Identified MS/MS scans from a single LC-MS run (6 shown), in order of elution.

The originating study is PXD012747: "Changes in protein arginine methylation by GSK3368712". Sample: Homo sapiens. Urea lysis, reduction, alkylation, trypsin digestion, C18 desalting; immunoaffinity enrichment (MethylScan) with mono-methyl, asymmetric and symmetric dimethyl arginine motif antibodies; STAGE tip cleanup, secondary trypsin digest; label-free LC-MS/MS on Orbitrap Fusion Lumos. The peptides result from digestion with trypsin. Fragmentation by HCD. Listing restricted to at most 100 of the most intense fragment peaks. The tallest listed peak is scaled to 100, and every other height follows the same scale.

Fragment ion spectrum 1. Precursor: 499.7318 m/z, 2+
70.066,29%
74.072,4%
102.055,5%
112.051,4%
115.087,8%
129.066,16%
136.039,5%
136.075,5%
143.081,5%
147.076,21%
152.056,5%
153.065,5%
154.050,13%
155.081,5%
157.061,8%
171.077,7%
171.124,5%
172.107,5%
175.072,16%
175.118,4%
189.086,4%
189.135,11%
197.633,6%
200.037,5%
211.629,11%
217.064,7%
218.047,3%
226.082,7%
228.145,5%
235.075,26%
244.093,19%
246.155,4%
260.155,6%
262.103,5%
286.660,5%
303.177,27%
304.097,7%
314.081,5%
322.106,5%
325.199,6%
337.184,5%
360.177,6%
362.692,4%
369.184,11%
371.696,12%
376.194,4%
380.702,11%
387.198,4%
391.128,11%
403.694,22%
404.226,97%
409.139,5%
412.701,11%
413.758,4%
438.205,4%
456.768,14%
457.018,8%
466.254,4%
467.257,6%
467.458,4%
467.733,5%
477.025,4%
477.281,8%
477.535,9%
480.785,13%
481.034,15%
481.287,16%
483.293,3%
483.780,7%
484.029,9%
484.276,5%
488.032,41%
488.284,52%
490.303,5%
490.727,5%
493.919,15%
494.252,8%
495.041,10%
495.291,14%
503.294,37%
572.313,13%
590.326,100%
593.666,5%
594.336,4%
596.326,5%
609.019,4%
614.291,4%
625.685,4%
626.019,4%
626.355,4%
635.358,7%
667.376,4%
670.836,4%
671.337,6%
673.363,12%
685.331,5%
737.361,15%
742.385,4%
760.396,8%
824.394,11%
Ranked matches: {"SSSM(+15.99)SVTGGR(+14.02)": "secure"}
Chemical formula: C37H67N13O17S
Precursor mass error: -0.8 ppm
Backbone bonds with an ion: 8 of 9
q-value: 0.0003
Peak identities: 147.076 a2, 157.061 b2-H2O, 171.124 y1-H2O, 172.107 y1-NH3, 175.072 b2, 189.135 y1, 217.064 SM(+15.99)-H2O internal, 228.145 y2-H2O, 235.075 SM(+15.99) internal, 244.093 b3-H2O, 246.155 y2, 262.103 b3, 286.660 y6-H2O^2, 303.177 y3, 304.097 SSM(+15.99)-H2O internal, 322.106 SSM(+15.99) internal, 337.184 y7-CH4SO^2, 360.177 y7-H2O^2, 369.184 y7^2, 380.702 y8-CH4SO^2, 387.198 y4-NH3, 391.128 b4-H2O, 403.694 y8-H2O^2, 404.226 y4, 409.139 b4, 412.701 y8^2, 467.733 p-CH4SO^2, 490.727 p-H2O^2, 503.294 y5, 572.313 y6-H2O, 590.326 y6, 673.363 y7-CH4SO, 737.361 y7, 760.396 y8-CH4SO, 824.394 y8

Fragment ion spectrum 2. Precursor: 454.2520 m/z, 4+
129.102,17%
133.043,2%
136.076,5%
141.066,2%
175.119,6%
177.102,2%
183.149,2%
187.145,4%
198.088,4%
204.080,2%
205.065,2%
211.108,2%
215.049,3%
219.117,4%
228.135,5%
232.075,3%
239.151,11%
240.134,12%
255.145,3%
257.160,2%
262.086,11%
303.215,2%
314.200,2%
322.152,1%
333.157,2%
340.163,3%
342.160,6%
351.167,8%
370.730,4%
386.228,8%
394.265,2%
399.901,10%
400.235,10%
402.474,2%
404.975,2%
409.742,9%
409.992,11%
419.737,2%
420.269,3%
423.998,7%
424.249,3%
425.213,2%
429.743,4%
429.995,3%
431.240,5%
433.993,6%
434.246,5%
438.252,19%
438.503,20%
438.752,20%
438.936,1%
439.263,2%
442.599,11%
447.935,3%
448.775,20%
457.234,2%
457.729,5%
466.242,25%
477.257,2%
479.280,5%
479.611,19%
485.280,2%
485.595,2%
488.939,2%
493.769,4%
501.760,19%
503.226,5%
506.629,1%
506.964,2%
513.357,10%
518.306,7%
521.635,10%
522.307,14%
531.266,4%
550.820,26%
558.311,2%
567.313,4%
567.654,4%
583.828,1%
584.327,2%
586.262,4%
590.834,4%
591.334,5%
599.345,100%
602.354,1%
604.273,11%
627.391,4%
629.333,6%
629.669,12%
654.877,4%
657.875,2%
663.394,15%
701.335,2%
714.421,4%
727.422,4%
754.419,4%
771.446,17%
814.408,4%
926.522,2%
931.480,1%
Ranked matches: {"GGM(+15.99)VQKPGFGVGR(+14.02)GLAPR": "secure"}
Chemical formula: C79H132N26O21S
Precursor mass error: +0.4 ppm
Backbone bonds with an ion: 12 of 17
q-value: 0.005
Peak identities: 175.119 y1, 198.088 b3-CH4SO, 255.145 y2-NH3, 257.160 y5^2, 262.086 b3, 370.730 y7^2, 399.901 y12^3, 400.235 y12^3 isotope, 420.269 y8^2, 425.213 b5-CH4SO, 438.252 p-CH4SO^4, 438.503 p-CH4SO^4 isotope, 438.752 p-CH4SO^4 2nd isotope, 439.263 y4-NH3, 442.599 y13^3, 448.775 y9^2, 485.280 y14^3, 518.306 y15^3, 522.307 y10^2, 550.820 y11^2, 567.313 y16^3, 590.834 y12-NH3^2, 591.334 y12-NH3^2 isotope, 599.345 y12^2, 654.877 y13-NH3^2, 663.394 y13^2, 727.422 y14^2
Further peaks fit a co-eluting peptide: TTHYTPLAC(+57.02)GSNPLKR, charge 4, m/z 454.73; its peaks: 303.215 y2, 340.163 b3, 503.226 b4, 604.273 b5, 627.391 y5, 714.421 y6, 771.446 y7, 814.408 b7, 931.480 y8

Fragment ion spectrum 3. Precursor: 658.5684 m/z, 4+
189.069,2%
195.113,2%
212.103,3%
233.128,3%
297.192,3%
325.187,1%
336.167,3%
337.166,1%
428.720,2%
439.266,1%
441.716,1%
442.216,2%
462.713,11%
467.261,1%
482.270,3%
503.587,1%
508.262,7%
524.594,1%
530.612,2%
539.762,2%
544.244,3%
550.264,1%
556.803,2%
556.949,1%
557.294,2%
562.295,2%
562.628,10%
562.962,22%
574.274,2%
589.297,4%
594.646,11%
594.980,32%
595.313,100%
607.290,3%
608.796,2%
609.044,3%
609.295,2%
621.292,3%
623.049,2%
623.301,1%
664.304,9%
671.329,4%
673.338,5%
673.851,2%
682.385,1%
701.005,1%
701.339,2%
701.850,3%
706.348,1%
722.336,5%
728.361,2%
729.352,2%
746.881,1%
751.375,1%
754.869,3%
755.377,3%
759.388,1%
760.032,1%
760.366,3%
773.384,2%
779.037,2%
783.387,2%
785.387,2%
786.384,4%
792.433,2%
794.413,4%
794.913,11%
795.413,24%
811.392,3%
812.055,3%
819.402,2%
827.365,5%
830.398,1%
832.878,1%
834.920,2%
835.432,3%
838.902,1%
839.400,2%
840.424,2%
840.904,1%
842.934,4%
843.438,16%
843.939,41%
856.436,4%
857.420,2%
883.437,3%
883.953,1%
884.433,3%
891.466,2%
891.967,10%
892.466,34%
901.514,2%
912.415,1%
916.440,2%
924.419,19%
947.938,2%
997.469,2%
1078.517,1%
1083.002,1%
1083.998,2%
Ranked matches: {"AAGPGLGNVAM(+15.99)GPR(+14.02)QHYPYGGPYDR": "probable"}
Chemical formula: C116H171N35O34S
Precursor mass error: -0.1 ppm
Backbone bonds with an ion: 15 of 24
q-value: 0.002
Peak identities: 336.167 b5-H2O, 439.266 a6, 462.713 y8^2, 467.261 b6, 544.244 y9^2, 550.264 y4, 607.290 y5, 608.796 y22^4, 609.044 y22^4 isotope, 609.295 y22^4 2nd isotope, 621.292 b8-NH3, 623.049 y23^4, 623.301 y23^4 isotope, 664.304 y6, 722.336 y19^3, 760.032 y20^3, 760.366 y20^3 isotope, 779.037 y21^3, 811.392 y22^3, 827.365 y7, 830.398 y23^3, 838.902 y14^2, 839.400 y14^2 isotope, 891.466 b11-CH4SO, 912.415 y15^2, 924.419 y8, 947.938 y16^2, 997.469 y17^2, 1083.002 y19^2

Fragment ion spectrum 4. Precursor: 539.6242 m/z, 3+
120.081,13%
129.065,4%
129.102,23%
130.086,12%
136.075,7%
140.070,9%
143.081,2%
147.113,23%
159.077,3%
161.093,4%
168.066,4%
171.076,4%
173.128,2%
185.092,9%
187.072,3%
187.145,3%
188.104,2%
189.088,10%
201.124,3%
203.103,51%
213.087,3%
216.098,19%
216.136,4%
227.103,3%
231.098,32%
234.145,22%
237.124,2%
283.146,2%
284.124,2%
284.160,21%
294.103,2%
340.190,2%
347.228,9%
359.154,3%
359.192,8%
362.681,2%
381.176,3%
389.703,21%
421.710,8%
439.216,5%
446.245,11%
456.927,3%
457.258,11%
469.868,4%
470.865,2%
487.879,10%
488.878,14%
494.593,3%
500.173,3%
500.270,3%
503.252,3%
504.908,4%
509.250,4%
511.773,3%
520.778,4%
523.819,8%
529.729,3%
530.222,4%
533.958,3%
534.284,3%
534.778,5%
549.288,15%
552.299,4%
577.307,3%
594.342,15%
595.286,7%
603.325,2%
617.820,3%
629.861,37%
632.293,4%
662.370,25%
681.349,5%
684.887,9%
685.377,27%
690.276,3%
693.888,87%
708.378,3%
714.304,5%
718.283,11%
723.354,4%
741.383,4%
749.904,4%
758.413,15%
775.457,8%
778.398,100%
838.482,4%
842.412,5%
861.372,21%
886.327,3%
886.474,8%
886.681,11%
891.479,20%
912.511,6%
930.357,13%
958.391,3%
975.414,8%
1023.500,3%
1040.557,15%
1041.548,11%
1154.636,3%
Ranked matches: {"TEQAGR(+14.02)NALLSDISK": "secure"}
Chemical formula: C67H117N21O25
Precursor mass error: -1.3 ppm
Backbone bonds with an ion: 10 of 14
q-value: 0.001
Peak identities: 129.065 AG internal, 129.102 y1-H2O, 130.086 y1-NH3, 147.113 y1, 173.128 LS-CO internal, 201.124 LS internal, 203.103 a2, 213.087 b2-H2O, 216.136 y2-H2O, 231.098 b2, 234.145 y2, 347.228 y3, 359.154 b3, 421.710 b8^2, 549.288 y5, 594.342 y11^2, 629.861 y12^2, 662.370 y6, 684.887 y13-H2O^2, 685.377 y13-NH3^2, 693.888 y13^2, 749.904 y14-NH3^2, 758.413 y14^2, 775.457 y7, 842.412 b8

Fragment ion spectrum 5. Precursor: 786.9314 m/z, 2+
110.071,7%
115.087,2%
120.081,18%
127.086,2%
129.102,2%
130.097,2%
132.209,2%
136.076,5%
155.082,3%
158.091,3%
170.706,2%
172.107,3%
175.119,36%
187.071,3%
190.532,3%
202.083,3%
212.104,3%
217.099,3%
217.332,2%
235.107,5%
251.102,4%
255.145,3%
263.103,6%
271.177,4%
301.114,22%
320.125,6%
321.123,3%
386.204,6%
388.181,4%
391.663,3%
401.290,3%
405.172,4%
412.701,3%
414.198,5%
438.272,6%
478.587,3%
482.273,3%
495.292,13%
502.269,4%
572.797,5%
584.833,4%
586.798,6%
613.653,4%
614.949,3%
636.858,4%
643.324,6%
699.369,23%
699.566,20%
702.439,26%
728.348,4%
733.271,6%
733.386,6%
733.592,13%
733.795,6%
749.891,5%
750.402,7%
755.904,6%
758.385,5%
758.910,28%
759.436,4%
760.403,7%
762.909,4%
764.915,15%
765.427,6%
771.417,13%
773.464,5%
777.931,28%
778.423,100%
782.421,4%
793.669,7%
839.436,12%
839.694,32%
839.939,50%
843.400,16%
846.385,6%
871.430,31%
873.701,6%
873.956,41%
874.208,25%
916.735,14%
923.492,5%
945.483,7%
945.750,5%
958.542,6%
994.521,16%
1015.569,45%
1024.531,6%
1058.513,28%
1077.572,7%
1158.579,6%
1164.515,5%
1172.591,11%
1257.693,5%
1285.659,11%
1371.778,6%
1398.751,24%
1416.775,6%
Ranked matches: {"AGATSR(+14.02)GGQAPGFLLR": "secure"}
Chemical formula: C68H113N23O20
Precursor mass error: -3.2 ppm
Backbone bonds with an ion: 9 of 15
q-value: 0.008
Peak identities: 120.081 imm(F), 158.091 y1-NH3, 172.107 a3, 175.119 y1, 271.177 y2-NH3, 388.181 b5, 401.290 y3, 584.833 y11-NH3^2, 586.798 b13^2, 636.858 y12^2, 643.324 b14^2, 702.439 y6, 773.464 y7, 777.931 p-H2O^2, 778.423 p-NH3^2, 871.430 b10, 958.542 y9, 1015.569 y10, 1172.591 b13, 1285.659 b14, 1398.751 b15

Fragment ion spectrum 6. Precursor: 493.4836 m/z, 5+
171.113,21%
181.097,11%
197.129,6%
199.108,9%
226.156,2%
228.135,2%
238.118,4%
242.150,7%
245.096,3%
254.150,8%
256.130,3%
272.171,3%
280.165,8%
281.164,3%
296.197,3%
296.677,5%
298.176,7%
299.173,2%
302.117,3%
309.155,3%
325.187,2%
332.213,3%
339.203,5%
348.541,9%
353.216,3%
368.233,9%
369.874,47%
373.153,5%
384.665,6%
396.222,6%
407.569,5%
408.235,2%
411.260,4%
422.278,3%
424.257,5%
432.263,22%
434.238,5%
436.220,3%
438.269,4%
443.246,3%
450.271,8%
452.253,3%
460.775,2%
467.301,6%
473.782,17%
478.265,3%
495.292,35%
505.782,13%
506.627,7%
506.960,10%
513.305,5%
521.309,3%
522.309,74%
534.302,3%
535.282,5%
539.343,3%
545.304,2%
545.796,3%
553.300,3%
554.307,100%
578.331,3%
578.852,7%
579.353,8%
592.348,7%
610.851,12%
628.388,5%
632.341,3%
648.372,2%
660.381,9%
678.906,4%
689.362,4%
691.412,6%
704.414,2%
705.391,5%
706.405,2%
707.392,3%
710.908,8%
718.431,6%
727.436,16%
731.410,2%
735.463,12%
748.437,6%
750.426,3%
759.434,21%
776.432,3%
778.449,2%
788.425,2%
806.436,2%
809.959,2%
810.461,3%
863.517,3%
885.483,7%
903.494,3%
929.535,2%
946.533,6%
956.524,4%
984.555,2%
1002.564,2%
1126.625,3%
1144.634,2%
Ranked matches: {"VAAPVGPVGPTPTVLPM(+15.99)GAPVPR(+14.02)PR": "secure"}
Chemical formula: C112H187N31O29S
Precursor mass error: -0.6 ppm
Backbone bonds with an ion: 19 of 24
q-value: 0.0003
Peak identities: 171.113 b2, 181.097 PT-H2O internal, 197.129 PV internal, 199.108 PT internal, 238.118 GPT-H2O internal, 242.150 b3, 245.096 PM(+15.99) internal, 254.150 PVG internal, 256.130 GPT internal, 272.171 y2, 280.165 PTV-H2O internal, 298.176 PTV internal, 302.117 PM(+15.99)G internal, 325.187 APVG internal, 339.203 b4, 353.216 VGPV internal, 368.233 y6^2, 369.874 y10^3, 373.153 PM(+15.99)GA internal, 407.569 y11^3, 411.260 PTVL internal, 432.263 y8^2, 438.269 b5, 450.271 PVGPV internal, 452.253 PVGPT internal, 467.301 a6, 473.782 y9-CH4SO^2, 495.292 b6, 505.782 y9^2, 506.627 y14^3, 506.960 y14^3 isotope, 522.309 y4-NH3, 539.343 y4, 545.796 y10-NH3^2, 554.307 y10^2, 578.852 y11-CH4SO^2, 579.353 y11-CH4SO^2 isotope, 592.348 b7, 610.851 y11^2, 628.388 y12-CH4SO^2, 660.381 y12^2, 678.906 y13-CH4SO^2, 691.412 b8, 710.908 y13^2, 718.431 y6-NH3, 727.436 y14-CH4SO^2, 735.463 y6, 748.437 b9, 750.426 y14-H2O^2, 759.434 y14^2, 809.959 y15^2, 810.461 y15^2 isotope, 863.517 y8, 946.533 b11, 1126.625 b13-H2O, 1144.634 b13